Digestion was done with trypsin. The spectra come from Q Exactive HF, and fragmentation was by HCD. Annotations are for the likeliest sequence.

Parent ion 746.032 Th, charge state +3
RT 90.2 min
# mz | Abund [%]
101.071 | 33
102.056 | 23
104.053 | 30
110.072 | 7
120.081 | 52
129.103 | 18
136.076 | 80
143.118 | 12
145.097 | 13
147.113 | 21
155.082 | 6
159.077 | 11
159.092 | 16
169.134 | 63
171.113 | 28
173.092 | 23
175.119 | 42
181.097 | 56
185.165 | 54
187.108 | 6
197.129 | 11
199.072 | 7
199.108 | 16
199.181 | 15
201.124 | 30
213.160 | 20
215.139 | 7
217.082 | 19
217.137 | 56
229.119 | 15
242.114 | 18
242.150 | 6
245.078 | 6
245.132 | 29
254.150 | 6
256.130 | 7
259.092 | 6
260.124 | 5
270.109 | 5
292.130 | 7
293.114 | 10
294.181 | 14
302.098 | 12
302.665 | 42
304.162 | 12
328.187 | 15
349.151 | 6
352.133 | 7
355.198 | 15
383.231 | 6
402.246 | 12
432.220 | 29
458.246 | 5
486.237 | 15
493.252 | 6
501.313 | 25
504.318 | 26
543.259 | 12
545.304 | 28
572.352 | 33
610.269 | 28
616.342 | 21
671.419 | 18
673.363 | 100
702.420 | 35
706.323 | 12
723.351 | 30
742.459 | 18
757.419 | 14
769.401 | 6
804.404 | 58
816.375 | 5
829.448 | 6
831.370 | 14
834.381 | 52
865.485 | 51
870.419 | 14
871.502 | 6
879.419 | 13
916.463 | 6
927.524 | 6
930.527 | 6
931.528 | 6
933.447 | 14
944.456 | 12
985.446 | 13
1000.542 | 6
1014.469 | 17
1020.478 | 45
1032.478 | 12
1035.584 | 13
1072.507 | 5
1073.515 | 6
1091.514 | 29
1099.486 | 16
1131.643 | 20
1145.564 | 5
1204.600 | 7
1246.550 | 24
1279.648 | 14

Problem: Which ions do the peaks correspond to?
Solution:
y1: 175.119
y2: 304.162
y3: 432.220
y4: 545.304
y5: 616.342
y6: 673.363
y7: 804.404
y8: 933.447
y9: 1020.478
y10: 1091.514
y11: 1204.600
b5: 486.237
b6: 543.259
b7: 706.323
b8: 834.381
b10: 1032.478
b11: 1145.564
y17-H2O++: 916.463
b8-H2O: 816.375
b10-H2O: 1014.469
a5: 458.246
int(GAL): 242.150
int(PSA): 256.130
int(GYQ): 349.151
int(PSAV): 355.198
int(PTLA): 383.231
imm. Q: 101.071
imm. E: 102.056
imm. M: 104.053
imm. Y: 136.076

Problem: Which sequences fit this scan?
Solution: MPSAVGYQPTLASEMGALQER
Certainty: 99%

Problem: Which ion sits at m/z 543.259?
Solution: Ion b6 is the peak at m/z 543.259: the first 6 residues (MPSAVG), charge 1+.

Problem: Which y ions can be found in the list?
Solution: y1, y2, y3, y4, y5, y6, y7, y8, y9, y10 and y11.